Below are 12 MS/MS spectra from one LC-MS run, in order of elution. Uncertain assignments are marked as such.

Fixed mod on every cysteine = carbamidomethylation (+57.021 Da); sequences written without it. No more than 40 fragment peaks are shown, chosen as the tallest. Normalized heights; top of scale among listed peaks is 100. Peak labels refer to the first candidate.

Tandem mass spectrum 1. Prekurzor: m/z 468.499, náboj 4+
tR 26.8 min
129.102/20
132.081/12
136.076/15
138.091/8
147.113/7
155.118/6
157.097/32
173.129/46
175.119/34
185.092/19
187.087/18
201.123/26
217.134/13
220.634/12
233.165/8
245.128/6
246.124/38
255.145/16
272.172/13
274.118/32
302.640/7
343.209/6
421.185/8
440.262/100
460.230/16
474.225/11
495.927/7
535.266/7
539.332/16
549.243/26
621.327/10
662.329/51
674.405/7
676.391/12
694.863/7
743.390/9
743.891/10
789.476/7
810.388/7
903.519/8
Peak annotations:
175.119: y1
272.172: y2
343.209: y3
440.262: y4
220.634: y4++
539.332: y5
676.391: y6
789.476: y7
903.519: y8
621.327: y11++
694.863: y12++
743.390: y13++
495.927: y13+++
201.123: b2
255.145: y2-NH3
173.129: a2
157.097: PS-CO internal
185.092: PS internal
217.134: PF-CO internal
245.128: PF internal
743.891: y13++ 13C
Candidate: VTPSPFSNHNLHVPAPR at M+1, confident, 99%
Formula: C84H128N26O23 | Share of listed intensity explained: 57% | Bonds covered: 12 of 16 | Precursor neutral mass: 1869.967 Da (M+1 peak)

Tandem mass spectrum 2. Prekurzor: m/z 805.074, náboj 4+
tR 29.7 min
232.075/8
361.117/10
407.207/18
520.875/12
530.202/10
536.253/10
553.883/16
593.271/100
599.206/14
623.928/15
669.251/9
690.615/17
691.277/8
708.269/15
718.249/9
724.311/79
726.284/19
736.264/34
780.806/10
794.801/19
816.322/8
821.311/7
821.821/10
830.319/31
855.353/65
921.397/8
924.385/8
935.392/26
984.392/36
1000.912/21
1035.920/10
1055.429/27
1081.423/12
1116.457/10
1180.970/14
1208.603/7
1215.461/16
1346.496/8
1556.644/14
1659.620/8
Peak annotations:
407.207: y3
536.253: y4
593.271: y5
724.311: y6
855.353: y7
984.392: y8
1055.429: y9
1215.461: y10
1346.496: y11
1556.644: y13
599.206: b6
736.264: b7
669.251: b13++
794.801: b15++
530.202: b15+++
1659.620: b16
830.319: b16++
553.883: b16+++
935.392: b18++
623.928: b18+++
1000.912: b19++
1116.457: b21++
1180.970: b22++
718.249: b7-H2O
821.311: b16-H2O++
708.269: a7
232.075: CA internal
361.117: CAE internal
Candidate: GSDHSDHPSSSDQNHAPLMCAEMMGEMTR at M+2, confident, 99%
Formula: C125H195N41O49S5 | Share of listed intensity explained: 83% | Bonds covered: 14 of 28 | Precursor neutral mass: 3216.267 Da (M+2 peak)

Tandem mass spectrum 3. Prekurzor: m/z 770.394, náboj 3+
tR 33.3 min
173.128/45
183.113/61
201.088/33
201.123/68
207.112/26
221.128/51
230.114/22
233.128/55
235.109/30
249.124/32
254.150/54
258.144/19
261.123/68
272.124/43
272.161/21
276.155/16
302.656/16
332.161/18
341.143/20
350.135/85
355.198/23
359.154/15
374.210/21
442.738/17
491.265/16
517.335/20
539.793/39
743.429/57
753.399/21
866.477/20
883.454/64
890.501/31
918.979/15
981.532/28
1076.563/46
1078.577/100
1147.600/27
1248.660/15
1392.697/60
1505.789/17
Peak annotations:
276.155: y2
517.335: y4
743.429: y6
890.501: y7
1076.563: y9
1147.600: y10
1248.660: y11
1392.697: y13
1505.789: y14
753.399: y14++
883.454: y16++
918.979: y17++
201.123: b2
272.161: b3
258.144: y2-H2O
183.113: b2-H2O
254.150: b3-H2O
173.128: a2
201.088: AE internal
230.114: SAA internal
233.128: PY-CO internal
261.123: PY internal
272.124: AAE internal
332.161: APY internal
355.198: PEK internal
359.154: SAAE internal
374.210: PYI internal
Candidate: LSAAEAPYIGSTAGEFPEKIEK at M+1, confident, 99%
Formula: C104H162N24O35 | Share of listed intensity explained: 67% | Bonds covered: 13 of 21 | Precursor neutral mass: 2308.160 Da (M+1 peak)

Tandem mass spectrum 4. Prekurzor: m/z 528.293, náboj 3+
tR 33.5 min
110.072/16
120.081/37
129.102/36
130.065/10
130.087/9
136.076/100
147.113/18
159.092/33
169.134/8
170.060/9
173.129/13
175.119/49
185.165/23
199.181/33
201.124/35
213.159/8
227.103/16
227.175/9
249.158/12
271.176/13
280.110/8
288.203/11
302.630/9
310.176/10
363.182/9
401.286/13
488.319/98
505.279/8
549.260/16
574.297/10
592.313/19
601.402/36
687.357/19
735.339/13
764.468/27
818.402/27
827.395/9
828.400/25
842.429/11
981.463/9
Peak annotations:
175.119: y1
288.203: y2
401.286: y3
488.319: y4
601.402: y5
764.468: y6
505.279: b4
592.313: b5
818.402: b7
981.463: b8
271.176: y2-NH3
574.297: b5-H2O
173.129: IS-CO internal
199.181: LL-CO internal
201.124: IS internal
227.103: PE internal
227.175: LL internal
136.076: immonium Y
Candidate: KVNYSPEYISLLR at M+1, confident, 99%
Formula: C73H116N18O21 | Share of listed intensity explained: 60% | Bonds covered: 8 of 12 | Precursor neutral mass: 1581.857 Da (M+1 peak)

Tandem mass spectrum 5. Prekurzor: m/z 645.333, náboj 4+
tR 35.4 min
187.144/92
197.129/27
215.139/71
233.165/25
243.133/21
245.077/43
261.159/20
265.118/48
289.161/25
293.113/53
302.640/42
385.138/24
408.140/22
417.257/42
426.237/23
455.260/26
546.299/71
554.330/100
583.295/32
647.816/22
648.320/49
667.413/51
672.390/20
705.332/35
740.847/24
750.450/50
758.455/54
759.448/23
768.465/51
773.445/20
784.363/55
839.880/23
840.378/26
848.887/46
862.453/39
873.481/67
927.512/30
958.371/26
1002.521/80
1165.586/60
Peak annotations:
289.161: y2
417.257: y3
546.299: y4
758.455: y6
873.481: y7
1002.521: y8
1165.586: y9
583.295: y9++
647.816: y10++
705.332: y11++
740.847: y12++
784.363: y13++
848.887: y14++
455.260: b5
554.330: b6
667.413: b7
768.465: b8
839.880: y14-H2O++
840.378: y14-NH3++
750.450: b8-H2O
187.144: LT-CO internal
197.129: LT-H2O internal
215.139: LT internal
243.133: IE internal
245.077: DE internal
265.118: EY-CO internal
293.113: EY internal
408.140: DEY internal
648.320: y10++ 13C
Candidate: KTGPAVLTIESADEYEDIVEKNR at M+1, confident, 99%
Formula: C111H181N29O41 | Share of listed intensity explained: 82% | Bonds covered: 16 of 22 | Precursor neutral mass: 2577.303 Da (M+1 peak)

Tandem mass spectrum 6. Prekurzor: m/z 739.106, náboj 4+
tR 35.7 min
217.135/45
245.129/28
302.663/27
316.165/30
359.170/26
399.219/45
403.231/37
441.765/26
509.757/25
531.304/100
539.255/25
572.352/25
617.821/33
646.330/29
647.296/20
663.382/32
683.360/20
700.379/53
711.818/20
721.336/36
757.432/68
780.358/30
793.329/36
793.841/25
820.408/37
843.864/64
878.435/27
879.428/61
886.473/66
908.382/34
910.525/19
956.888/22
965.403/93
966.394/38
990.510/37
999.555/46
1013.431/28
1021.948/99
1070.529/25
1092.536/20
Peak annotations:
531.304: y4
646.330: y5
509.757: y8++
843.864: y13++
908.382: y14++
965.403: y15++
1021.948: y16++
700.379: b6
399.219: b7++
910.525: b8
956.888: y15-NH3++
1013.431: y16-NH3++
217.135: PF-CO internal
245.129: PF internal
359.170: PFN internal
Candidate: VNKPFNPLLNETYECDRTDDLGWR at M+1, confident, 99%
Formula: C129H194N36O42S | Share of listed intensity explained: 46% | Bonds covered: 9 of 23 | Precursor neutral mass: 2952.395 Da (M+1 peak)

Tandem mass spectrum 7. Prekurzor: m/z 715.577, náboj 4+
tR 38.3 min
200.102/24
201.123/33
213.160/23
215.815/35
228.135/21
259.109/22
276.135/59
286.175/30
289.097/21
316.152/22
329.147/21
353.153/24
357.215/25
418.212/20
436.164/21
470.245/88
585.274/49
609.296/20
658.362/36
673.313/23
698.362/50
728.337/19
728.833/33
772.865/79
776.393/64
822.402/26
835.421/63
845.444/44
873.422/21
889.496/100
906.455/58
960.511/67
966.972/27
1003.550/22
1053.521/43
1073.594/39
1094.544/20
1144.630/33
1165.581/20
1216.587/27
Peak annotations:
470.245: y4
585.274: y5
698.362: y6
835.421: y7
418.212: y7++
906.455: y8
1053.521: y9
1216.587: y10
673.313: y11++
772.865: y13++
822.402: y14++
966.972: y17++
276.135: b2
436.164: b3
728.337: y12-H2O++
728.833: y12-NH3++
259.109: b2-NH3
200.102: AQ internal
201.123: SL internal
289.097: QC internal
329.147: AQE internal
Candidate: FQCSLCGASTTVAQEYFAHLDHTGR at M+3, confident, 99%
Formula: C122H182N36O40S2 | Share of listed intensity explained: 55% | Bonds covered: 13 of 24 | Precursor neutral mass: 2858.279 Da (M+3 peak)

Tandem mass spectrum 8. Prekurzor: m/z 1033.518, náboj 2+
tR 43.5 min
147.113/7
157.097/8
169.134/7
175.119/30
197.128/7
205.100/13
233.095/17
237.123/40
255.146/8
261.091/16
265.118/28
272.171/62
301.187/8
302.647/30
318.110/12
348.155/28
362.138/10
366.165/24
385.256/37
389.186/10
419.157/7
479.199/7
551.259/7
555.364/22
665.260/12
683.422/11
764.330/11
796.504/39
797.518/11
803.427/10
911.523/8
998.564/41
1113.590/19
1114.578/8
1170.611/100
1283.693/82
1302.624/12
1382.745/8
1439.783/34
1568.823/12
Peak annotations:
175.119: y1
272.171: y2
385.256: y3
555.364: y5
683.422: y6
796.504: y7
911.523: y8
998.564: y9
1113.590: y10
1170.611: y11
1283.693: y12
1439.783: y14
1568.823: y15
265.118: b2
366.165: b3
255.146: y2-NH3
348.155: b3-H2O
479.199: b4-H2O
665.260: b6-H2O
764.330: b7-H2O
237.123: a2
157.097: GV internal
205.100: TM-CO internal
233.095: TM internal
261.091: ME internal
318.110: MEG internal
362.138: TME internal
419.157: TMEG internal
Candidate: TYTMEGVLGDSDLQGIIPR at M+1, confident, 99%
Formula: C89H145N23O31S | Share of listed intensity explained: 86% | Bonds covered: 15 of 18 | Precursor neutral mass: 2065.021 Da (M+1 peak)

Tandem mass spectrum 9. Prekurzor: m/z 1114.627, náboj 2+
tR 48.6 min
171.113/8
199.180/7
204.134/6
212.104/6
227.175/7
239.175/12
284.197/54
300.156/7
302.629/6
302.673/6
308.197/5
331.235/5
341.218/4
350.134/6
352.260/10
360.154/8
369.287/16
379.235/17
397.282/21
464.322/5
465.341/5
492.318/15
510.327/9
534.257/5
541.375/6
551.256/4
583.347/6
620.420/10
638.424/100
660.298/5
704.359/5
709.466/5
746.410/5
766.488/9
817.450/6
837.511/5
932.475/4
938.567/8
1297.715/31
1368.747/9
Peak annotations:
331.235: y3
541.375: y5
638.424: y6
709.466: y7
766.488: y8
837.511: y9
938.567: y10
1297.715: y13
1368.747: y14
171.113: b2
284.197: b3
397.282: b4
369.287: a4
199.180: LL-CO internal
227.175: LL internal
300.156: LGE internal
308.197: PPL internal
350.134: GEY internal
360.154: PFD internal
379.235: APPL internal
492.318: PPLAI internal
Candidate: IGLLLGEYAPFDTAGAPPLAIK at M+1, confident, 99%
Formula: C106H167N23O29 | Share of listed intensity explained: 75% | Bonds covered: 12 of 21 | Precursor neutral mass: 2227.239 Da (M+1 peak)

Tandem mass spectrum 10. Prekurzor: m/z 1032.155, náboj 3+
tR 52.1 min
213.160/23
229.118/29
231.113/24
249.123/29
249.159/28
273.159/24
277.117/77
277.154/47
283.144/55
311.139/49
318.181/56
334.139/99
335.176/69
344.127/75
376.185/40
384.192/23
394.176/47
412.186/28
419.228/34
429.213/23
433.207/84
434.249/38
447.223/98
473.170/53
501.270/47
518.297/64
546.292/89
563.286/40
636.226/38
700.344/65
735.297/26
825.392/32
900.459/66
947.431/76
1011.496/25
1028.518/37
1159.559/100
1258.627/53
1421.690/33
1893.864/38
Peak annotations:
335.176: y3
563.286: y5
700.344: y6
900.459: y8
1028.518: y9
1159.559: y10
1258.627: y11
1421.690: y12
1893.864: y16
947.431: y16++
318.181: b3
447.223: b4
546.292: b5
1011.496: y9-NH3
429.213: b4-H2O
419.228: a4
518.297: a5
213.160: VI internal
229.118: EV internal
231.113: FT-H2O internal
249.123: FT internal
249.159: IY-CO internal
277.117: FE internal
277.154: IY internal
283.144: YF-CO internal
311.139: YF internal
334.139: GFE internal
344.127: PMD internal
376.185: FEV internal
394.176: YFT-H2O internal
412.186: YFT internal
433.207: GFEV internal
473.170: EPMD internal
735.297: PMDEYV internal
Candidate: LGFEVIYFTEPMDEYVMQSLHEVMGK at M+2, confident, 99%
Formula: C141H210N30O42S3 | Share of listed intensity explained: 90% | Bonds covered: 12 of 25 | Precursor neutral mass: 3093.443 Da (M+2 peak)

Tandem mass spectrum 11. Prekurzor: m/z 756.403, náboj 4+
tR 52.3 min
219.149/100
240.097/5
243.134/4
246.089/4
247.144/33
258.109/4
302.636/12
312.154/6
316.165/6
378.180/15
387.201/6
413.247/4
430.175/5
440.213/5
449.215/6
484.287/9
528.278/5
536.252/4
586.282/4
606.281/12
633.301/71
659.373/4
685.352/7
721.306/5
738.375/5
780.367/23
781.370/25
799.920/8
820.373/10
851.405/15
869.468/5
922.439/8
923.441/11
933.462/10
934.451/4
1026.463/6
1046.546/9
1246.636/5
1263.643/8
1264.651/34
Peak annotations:
606.281: y4
721.306: y5
820.373: y6
933.462: y7
1046.546: y8
799.920: y13++
586.282: b7
685.352: b8
869.468: b10
738.375: b9-H2O
Candidate: SPSTAAAVALEQ(+0.98)LLAPVDQLLIVDHMYR, tentative, 60%; alternatively SPSTAAAVALEQLLAPVDQLLIVDHMYR at M+1, doubtful, 25%
Precursor neutral mass: 3021.583 Da

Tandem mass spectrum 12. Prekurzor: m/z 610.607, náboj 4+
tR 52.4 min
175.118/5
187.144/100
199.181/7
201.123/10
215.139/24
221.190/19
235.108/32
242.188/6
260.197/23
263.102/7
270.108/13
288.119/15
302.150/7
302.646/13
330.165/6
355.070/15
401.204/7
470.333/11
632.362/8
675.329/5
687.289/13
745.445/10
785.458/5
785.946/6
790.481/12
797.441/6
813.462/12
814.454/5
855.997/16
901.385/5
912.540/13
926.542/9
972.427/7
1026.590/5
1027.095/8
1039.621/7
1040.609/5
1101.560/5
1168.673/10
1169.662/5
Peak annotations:
260.197: y2
813.462: y7
926.542: y8
1039.621: y9
1168.673: y10
790.481: y14++
855.997: y15++
912.540: y16++
1026.590: y18++
215.139: b2
242.188: y2-H2O
187.144: a2
270.108: ATD-H2O internal
288.119: ATD internal
330.165: TDI internal
401.204: LATD internal
1027.095: y18++ 13C
Candidate: TLATDILMGLLKEIIGQRPDLK at M+1, fairly confident, 90%
Formula: C109H192N28O32S | Share of listed intensity explained: 57% | Bonds covered: 10 of 21 | Precursor neutral mass: 2438.399 Da (M+1 peak)

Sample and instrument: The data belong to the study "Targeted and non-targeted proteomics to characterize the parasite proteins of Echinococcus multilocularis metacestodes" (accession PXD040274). Organism of origin: Echinococcus multilocularis. Experimental condition: material: metacestode vesicle tissue; method: nanoLC C18, Q Exactive, data-dependent label-free. Proteolysis: trypsin. Fragmentation = HCD.